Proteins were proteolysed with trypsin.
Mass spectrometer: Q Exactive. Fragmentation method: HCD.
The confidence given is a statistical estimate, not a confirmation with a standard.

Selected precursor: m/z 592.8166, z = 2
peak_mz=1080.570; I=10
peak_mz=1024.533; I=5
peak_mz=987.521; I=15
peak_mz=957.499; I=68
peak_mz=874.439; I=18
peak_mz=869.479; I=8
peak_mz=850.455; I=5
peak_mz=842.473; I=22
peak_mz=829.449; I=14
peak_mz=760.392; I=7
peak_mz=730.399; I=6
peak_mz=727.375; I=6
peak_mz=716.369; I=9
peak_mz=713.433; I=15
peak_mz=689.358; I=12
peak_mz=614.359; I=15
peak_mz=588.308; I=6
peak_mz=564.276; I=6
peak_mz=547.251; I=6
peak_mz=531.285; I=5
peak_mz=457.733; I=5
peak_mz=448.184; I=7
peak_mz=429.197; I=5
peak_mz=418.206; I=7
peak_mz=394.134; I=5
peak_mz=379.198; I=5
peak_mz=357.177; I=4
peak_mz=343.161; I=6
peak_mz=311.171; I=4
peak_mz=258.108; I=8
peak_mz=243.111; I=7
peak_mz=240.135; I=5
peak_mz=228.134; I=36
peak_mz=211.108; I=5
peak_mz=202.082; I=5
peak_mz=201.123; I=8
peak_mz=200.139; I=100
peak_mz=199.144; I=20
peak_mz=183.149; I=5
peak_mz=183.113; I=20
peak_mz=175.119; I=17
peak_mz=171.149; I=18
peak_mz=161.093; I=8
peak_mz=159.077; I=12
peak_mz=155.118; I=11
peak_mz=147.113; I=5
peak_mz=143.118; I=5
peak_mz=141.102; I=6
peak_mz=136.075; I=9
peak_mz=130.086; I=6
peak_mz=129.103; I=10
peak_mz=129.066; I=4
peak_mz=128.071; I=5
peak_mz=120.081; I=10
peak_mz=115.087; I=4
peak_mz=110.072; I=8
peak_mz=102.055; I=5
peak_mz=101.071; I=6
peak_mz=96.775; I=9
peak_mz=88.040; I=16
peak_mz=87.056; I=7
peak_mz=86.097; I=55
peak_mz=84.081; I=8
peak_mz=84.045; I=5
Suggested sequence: NLDEVRPISAA
Estimated confidence: firm
Modifications: none
Molecular formula: C50H85N15O18
Calculated monoisotopic mass: 1183.6197 Da
Precursor error: -0.9 ppm
Cleavage: one end was not made by the enzyme
Annotated peaks:
84.045 → immonium E-H2O
86.097 → immonium L/I
87.056 → a1
88.040 → immonium D
102.055 → immonium E
159.077 → SA internal
161.093 → y2
183.113 → IS-H2O internal
200.139 → a2
201.123 → IS internal
211.108 → b2-NH3
228.134 → b2
343.161 → b3
614.359 → y6
713.433 → y7
727.375 → b6
842.473 → y8
957.499 → y9
1024.533 → b9